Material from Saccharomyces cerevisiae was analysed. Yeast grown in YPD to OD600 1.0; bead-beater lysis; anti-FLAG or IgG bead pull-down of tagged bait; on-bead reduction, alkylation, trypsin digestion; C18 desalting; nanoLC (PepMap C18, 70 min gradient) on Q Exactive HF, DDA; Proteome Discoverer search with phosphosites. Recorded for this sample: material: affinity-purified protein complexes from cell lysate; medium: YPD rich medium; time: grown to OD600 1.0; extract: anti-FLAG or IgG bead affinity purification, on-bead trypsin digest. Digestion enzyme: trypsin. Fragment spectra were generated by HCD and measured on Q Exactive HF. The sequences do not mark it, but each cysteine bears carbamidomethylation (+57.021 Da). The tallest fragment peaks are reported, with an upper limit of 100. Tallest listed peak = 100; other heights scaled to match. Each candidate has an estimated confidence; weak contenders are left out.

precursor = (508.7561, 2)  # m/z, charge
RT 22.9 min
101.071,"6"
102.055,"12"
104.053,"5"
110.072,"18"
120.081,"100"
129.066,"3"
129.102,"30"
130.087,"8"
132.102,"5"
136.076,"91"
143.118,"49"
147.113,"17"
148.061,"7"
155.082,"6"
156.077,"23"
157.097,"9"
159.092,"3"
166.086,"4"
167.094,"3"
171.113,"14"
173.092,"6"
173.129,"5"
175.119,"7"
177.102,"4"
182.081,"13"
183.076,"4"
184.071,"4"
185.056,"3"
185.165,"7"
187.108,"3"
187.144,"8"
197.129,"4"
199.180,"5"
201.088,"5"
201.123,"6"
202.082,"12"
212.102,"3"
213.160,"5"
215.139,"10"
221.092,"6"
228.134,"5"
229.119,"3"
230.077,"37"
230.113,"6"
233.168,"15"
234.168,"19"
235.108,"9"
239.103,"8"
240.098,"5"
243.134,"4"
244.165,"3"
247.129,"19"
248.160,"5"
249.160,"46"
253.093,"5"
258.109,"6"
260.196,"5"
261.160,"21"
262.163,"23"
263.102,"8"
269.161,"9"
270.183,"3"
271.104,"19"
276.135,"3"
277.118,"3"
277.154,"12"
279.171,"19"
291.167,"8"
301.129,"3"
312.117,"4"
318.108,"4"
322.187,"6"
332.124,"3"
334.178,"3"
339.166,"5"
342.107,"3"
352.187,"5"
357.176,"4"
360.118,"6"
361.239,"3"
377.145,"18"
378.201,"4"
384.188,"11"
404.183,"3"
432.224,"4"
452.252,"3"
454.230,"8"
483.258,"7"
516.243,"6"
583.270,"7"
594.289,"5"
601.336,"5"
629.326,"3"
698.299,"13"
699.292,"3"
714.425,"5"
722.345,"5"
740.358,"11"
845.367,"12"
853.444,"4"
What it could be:
* YLEQVLDH 0.85
* other 0.15
Modified residues: none
Formula: C46H69N11O15
Calculated monoisotopic mass: 1015.4975 Da
From protein: Large ribosomal subunit protein uL22A (RPL17A, P05740)
Location: 47-54
Organism: Saccharomyces cerevisiae
Neutral mass: 1015.498 Da
Matched peaks:
y1	156.077
y2	271.104
y3	384.188
y4	483.258
y6	740.358
y7	853.444
b2	277.154
y2-H2O	253.093
y5-NH3	594.289
y6-H2O	722.345
b4-H2O	516.243
a2	249.160
a3	378.201
internal-EQV-H2O	339.166
internal-EQV	357.176
imm(Q)	101.071
imm(E)	102.055
imm(H)	110.072
imm(Y)	136.076